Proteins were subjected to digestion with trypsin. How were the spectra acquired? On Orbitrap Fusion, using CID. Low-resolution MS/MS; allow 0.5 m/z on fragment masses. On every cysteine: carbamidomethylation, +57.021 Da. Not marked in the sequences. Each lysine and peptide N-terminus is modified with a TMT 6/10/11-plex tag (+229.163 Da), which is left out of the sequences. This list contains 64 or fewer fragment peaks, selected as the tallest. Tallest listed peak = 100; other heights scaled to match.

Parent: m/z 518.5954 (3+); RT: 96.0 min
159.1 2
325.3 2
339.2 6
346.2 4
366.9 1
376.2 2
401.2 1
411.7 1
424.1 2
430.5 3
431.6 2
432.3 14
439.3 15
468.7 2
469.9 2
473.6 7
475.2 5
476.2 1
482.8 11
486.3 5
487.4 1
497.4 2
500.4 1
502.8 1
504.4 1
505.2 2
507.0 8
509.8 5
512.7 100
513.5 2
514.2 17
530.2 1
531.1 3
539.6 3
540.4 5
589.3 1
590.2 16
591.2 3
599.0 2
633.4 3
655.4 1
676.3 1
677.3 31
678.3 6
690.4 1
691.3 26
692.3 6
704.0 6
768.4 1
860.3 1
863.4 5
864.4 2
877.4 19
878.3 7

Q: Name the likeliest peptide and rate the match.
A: GNLYWTDWNR
P(correct): 99%

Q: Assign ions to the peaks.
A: {"y5++": 346.2, "b5++": 432.3, "y6++": 439.3, "y3+": 475.2, "y3+ 13C": 476.2, "b6++": 482.8, "a3+": 486.3, "parent-H2O+++": 512.7, "b3+": 514.2, "b7++": 540.4, "y4+": 590.2, "y4+ 13C": 591.2, "b8++": 633.4, "b4+": 677.3, "b4+ 13C": 678.3, "y5+": 691.3, "y5+ 13C": 692.3, "b5+": 863.4, "b5+ 13C": 864.4, "y6+": 877.4, "y6+ 13C": 878.3}

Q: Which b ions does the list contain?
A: b3, b4, b5, b6, b7 and b8.

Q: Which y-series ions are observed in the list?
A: y3, y4, y5 and y6.

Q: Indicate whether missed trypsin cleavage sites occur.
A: None were missed.